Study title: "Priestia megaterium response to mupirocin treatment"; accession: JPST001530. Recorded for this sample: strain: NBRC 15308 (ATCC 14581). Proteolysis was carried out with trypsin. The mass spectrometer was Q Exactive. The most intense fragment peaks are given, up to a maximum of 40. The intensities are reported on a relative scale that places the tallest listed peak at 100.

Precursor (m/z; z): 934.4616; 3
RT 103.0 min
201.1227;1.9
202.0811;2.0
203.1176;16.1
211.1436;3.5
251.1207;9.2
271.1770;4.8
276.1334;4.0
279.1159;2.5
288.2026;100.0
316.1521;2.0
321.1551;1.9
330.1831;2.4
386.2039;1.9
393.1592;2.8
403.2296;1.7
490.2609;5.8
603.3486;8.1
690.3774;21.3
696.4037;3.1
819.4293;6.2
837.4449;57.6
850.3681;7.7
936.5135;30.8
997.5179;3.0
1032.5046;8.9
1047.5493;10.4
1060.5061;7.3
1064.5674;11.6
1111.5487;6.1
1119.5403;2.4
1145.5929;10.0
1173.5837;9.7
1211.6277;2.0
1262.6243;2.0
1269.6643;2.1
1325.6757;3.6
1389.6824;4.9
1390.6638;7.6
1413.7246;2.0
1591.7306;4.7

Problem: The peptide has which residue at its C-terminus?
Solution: R, that is, arginine.

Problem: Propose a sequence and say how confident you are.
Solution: FMNWDRPILTDSGGFQVFSLSDLR (confident, 99%)

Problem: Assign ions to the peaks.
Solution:
- int SL, 201.1227
- int SGG, 202.0811
- int PI, 211.1436
- a2+, 251.1207
- y2-NH3+, 271.1770
- int FQ, 276.1334
- b2+, 279.1159
- y2+, 288.2026
- int LSD, 316.1521
- y3-NH3+, 386.2039
- b3+, 393.1592
- y3+, 403.2296
- y4+, 490.2609
- y5+, 603.3486
- y6+, 690.3774
- y7-H2O+, 819.4293
- y7+, 837.4449
- b6+, 850.3681
- y8+, 936.5135
- a8+, 1032.5046
- y9-NH3+, 1047.5493
- b8+, 1060.5061
- y9+, 1064.5674
- a9+, 1145.5929
- b9+, 1173.5837
- y10+, 1211.6277
- y12+, 1325.6757

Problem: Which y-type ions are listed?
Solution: y2, y3, y4, y5, y6, y7, y8, y9, y10 and y12.

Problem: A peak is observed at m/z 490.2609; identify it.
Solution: Assignment for m/z 490.2609: y4+, i.e. the last 4 residues (SDLR), charge 1+.

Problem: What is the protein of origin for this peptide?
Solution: Queuine tRNA-ribosyltransferase (tgt, A0A0B6AS79), residues 84 to 107.